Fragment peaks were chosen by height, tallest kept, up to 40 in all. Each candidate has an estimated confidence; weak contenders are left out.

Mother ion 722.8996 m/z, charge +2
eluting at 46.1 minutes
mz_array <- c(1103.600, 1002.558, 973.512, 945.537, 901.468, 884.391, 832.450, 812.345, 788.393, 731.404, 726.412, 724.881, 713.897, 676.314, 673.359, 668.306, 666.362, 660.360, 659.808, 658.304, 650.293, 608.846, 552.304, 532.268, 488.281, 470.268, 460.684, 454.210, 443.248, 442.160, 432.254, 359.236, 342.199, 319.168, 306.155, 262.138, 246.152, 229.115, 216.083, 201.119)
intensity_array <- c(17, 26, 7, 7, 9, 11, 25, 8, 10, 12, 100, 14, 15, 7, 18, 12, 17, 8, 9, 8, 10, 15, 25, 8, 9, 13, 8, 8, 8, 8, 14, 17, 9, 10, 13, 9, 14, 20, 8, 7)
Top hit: LDLTGLTAKQAADK
ID confidence: almost certain, 99%
PTMs: none | Chemical formula: C62H109N17O22 | Protein's organism: Pseudomonas phage | Residues whose order the peaks leave open: Q10-A12, D13-K14
What each peak is: 229.115 -> b2; 262.138 -> y2; 342.199 -> b3; 443.248 -> b4; 532.268 -> y5; 552.304 -> y11++; 608.846 -> y12++; 660.360 -> y6; 666.362 -> y13++; 713.897 -> prec-H2O++; 731.404 -> y7; 832.450 -> y8; 945.537 -> y9; 1002.558 -> y10; 1103.600 -> y11

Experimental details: Species sampled: Pseudomonas phage LUZ19. Proteolytic enzyme: trypsin. The mass spectrometer was impact II.